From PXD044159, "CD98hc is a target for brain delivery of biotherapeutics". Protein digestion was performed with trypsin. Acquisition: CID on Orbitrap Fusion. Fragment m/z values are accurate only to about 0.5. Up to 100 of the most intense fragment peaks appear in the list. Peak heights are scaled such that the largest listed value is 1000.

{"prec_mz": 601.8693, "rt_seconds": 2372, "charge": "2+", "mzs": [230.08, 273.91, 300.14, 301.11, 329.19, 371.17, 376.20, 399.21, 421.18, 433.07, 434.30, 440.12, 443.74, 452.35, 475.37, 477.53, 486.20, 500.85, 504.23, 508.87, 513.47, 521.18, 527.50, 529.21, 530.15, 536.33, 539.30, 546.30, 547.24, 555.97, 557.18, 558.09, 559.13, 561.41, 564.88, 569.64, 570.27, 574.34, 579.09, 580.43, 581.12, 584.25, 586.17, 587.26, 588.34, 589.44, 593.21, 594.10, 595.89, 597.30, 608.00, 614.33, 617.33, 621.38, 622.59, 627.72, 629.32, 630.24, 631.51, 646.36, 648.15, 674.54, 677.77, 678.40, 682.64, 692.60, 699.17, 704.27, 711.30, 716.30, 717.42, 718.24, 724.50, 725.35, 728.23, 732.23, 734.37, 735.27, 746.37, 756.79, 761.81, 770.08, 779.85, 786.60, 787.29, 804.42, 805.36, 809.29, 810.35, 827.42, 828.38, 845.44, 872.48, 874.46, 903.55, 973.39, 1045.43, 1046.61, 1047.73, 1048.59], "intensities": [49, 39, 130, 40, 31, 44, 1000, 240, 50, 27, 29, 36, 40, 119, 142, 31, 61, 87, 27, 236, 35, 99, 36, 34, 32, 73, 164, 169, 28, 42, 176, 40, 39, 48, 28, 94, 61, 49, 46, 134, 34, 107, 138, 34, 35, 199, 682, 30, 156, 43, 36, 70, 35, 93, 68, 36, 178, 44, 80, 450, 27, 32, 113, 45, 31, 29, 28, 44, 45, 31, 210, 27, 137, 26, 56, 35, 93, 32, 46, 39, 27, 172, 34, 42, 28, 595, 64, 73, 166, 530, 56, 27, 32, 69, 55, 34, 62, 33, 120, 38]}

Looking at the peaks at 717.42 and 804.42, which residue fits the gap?
Observed difference: 87.00. Matching residue: serine (S). Residue mass: 87.03.

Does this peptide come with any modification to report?
Yes (a TMT 6/10/11-plex tag on K10).

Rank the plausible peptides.
SVLVSAGNVK[+229.1629]
Confidence: 0.99

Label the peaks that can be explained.
300.14 → b3
376.20 → y1
399.21 → b4
452.35 → y7 2+
475.37 → y2
486.20 → b5
508.87 → y8 2+
539.30 → b6-H2O
557.18 → b6
558.09 → b6 M+1
589.44 → y3
593.21 → prec-H2O 2+
614.33 → b7
629.32 → y4-NH3
630.24 → y4-NH3 M+1
646.36 → y4
711.30 → b8-NH3
717.42 → y5
718.24 → y5 M+1
804.42 → y6
805.36 → y6 M+1
810.35 → b9-NH3
827.42 → b9
828.38 → b9 M+1
903.55 → y7